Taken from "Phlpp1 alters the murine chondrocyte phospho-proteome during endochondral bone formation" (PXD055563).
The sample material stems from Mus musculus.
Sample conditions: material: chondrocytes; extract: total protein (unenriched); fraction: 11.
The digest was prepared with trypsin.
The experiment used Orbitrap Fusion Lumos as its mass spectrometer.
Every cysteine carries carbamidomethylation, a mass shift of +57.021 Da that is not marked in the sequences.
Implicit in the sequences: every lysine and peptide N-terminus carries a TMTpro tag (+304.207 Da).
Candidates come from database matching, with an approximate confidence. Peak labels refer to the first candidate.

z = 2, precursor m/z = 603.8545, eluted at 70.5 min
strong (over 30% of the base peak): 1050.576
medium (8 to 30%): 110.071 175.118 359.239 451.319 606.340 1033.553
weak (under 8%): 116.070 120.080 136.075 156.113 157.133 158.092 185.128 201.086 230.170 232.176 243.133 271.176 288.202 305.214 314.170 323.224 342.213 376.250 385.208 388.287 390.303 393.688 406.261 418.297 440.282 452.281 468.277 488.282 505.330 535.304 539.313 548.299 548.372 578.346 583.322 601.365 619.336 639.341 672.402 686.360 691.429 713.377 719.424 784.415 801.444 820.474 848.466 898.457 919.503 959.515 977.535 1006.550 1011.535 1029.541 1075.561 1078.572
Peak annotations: {"y1 +R": 175.12, "y2 +L": 288.20, "y3 +A": 359.24, "y4 +E": 488.28, "y5 +L": 601.37, "y6 +A": 672.40, "y7 +E": 801.44, "b1 +T": 406.26, "b2 +E": 535.30, "b3 +A": 606.34, "b4 +L": 719.42, "b5 +E": 848.47, "b6 +A": 919.50, "y1-17": 158.09, "y2-17": 271.18, "y3-17": 342.21, "y7-17": 784.42, "a3": 578.35, "a4": 691.43, "a5": 820.47, "EAL internal": 314.17, "ALEA internal": 385.21, "cleaved tag": 305.21}
Interpretation: TEALEALR
Estimated confidence: 0.99
Also possible: none close
Modified residues: only the fixed ones
Formula: C46[13C]7H92N12[15N]2O17
Calculated mass: 1205.6940 Da
Precursor error: +0.3 ppm
Intensity explained: 30%
From protein: Golgin subfamily A member 5 (Golga5, Q9QYE6)
Residues: 317-324
Observed mass: 1205.694 Da
Order not fixed by the main ion series: none